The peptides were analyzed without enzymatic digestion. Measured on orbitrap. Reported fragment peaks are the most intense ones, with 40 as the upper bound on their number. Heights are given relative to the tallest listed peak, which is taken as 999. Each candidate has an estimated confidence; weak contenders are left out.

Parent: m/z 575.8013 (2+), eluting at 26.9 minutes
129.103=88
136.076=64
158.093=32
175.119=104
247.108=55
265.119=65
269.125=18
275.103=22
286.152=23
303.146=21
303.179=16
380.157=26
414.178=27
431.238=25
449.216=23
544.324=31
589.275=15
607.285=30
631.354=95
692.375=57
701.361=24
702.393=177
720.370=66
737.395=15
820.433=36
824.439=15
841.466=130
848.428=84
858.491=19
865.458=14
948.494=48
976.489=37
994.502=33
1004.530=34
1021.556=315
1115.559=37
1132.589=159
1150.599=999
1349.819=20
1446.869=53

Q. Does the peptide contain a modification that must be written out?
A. None to report.

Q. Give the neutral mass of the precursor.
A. The calculation (m/z − 1.00728) × 2 returns 1149.588 Da.

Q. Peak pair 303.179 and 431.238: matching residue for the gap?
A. It works out to 128.059, which fits glutamine (Q) (residue mass 128.059).

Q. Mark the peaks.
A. imm Y (136.076), y(1)-NH3 (158.093), y(1) (175.119), a(2) (265.119), b(2)-H2O (275.103), y(2)-NH3 (286.152), y(2) (303.179), y(3) (431.238), b(3) (449.216), y(4) (544.324), b(5)-H2O (589.275), b(5) (607.285), y(5) (631.354), a(6) (692.375), y(6) (702.393), b(6) (720.370), a(7) (820.433), y(7)-NH3 (841.466), b(7) (848.428), y(7) (858.491), a(8) (948.494), b(8) (976.489), y(8)-NH3 (1004.530), y(8) (1021.556), precursor (1150.599)

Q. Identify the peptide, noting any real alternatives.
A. EYRASLQQR, 99%

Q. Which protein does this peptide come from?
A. Protrudin (ZFYVE27, Q5T4F4), residues 225 to 233.

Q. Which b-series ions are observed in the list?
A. b3, b5, b6, b7 and b8.